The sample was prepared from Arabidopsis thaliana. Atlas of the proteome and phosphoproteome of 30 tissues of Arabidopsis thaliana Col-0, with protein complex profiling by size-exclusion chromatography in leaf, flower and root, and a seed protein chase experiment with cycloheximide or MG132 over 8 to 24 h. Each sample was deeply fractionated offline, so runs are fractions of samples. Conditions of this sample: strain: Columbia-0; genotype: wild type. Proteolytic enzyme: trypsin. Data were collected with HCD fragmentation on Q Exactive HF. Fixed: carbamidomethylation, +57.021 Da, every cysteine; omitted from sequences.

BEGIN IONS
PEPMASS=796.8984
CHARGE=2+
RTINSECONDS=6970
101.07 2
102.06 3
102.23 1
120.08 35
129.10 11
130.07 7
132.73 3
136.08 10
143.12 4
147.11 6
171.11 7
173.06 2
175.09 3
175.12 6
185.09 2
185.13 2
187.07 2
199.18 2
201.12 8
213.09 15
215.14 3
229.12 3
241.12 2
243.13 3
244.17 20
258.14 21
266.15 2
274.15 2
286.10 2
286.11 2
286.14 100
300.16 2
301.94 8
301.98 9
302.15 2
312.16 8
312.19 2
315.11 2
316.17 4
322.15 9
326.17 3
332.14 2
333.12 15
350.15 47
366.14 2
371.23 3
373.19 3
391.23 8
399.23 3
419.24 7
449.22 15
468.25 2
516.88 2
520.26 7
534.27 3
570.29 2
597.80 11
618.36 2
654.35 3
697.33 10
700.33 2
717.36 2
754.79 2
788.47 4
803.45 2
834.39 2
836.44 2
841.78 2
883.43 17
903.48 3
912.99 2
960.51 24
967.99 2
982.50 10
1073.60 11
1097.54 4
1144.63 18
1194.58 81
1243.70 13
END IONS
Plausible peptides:
* DGLLPDVSVYDMLR (very likely)
Chemical formula: C70H113N17O23S
Theoretical neutral mass: 1591.7916 Da
Explained peaks:
136.08  imm. Y
143.12  GL-CO internal
171.11  GL internal
173.06  b2
175.12  y1
185.09  PD-CO internal
213.09  PD internal
258.14  a3
286.14  b3
312.16  PDV internal
371.23  a4
399.23  b4
419.24  y3
534.27  y4
597.80  y10(2+)
654.35  y11(2+)
697.33  y5
883.43  y7
982.50  y8
1097.54  y9
1194.58  y10